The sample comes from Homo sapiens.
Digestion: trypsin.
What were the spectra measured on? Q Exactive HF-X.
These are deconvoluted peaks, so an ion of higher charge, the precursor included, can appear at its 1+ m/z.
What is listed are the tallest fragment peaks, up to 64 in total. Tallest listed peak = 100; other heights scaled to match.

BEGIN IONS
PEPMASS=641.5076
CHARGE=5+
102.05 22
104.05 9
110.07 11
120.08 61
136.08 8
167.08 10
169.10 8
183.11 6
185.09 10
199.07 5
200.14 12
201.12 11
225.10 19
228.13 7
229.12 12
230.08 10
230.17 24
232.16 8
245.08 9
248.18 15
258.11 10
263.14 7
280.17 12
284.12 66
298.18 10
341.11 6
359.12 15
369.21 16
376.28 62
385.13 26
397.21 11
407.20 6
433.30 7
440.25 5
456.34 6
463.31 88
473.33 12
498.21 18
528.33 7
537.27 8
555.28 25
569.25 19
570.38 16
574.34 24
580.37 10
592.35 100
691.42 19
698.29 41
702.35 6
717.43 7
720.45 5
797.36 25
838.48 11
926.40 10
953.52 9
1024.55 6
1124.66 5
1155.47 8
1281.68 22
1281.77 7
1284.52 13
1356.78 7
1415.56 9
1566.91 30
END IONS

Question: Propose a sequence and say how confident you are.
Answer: SHC[+57.0215]IAEVENDEMPADLPSLAADFVESK[+229.1629] - 0.99

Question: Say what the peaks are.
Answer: 102.05 -> E immonium, 104.05 -> M immonium, 110.07 -> H immonium, 120.08 -> F immonium, 167.08 -> internal-PS-H2O, 169.10 -> internal-PA, 183.11 -> internal-SL-H2O, 185.09 -> internal-PS, 201.12 -> internal-SL, 225.10 -> b2, 229.12 -> internal-EV, 230.08 -> internal-ND, 230.17 -> tag ion, 232.16 -> y2²⁺, 245.08 -> internal-DE, 258.11 -> internal-AAD, 280.17 -> internal-LPS-H2O, 284.12 -> internal-PAD, 298.18 -> internal-LPS, 341.11 -> internal-END-H2O, 359.12 -> internal-END, 369.21 -> internal-PSLA, 376.28 -> y1, 385.13 -> b3, 397.21 -> internal-PADL, 440.25 -> internal-PSLAA, 463.31 -> y2, 498.21 -> b4, 555.28 -> internal-PSLAAD, 569.25 -> b5, 574.34 -> y3-H2O, 592.35 -> y3, 691.42 -> y4, 698.29 -> b6, 797.36 -> b7, 838.48 -> y5, 926.40 -> b8, 953.52 -> y6, 1024.55 -> y7, 1155.47 -> b10, 1284.52 -> b11, 1415.56 -> b12

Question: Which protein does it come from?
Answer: Albumin (ALB, P02768), residues 311 to 337.

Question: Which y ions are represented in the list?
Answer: y1, y2, y3, y4, y5, y6 and y7.

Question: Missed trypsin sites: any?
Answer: Zero missed sites.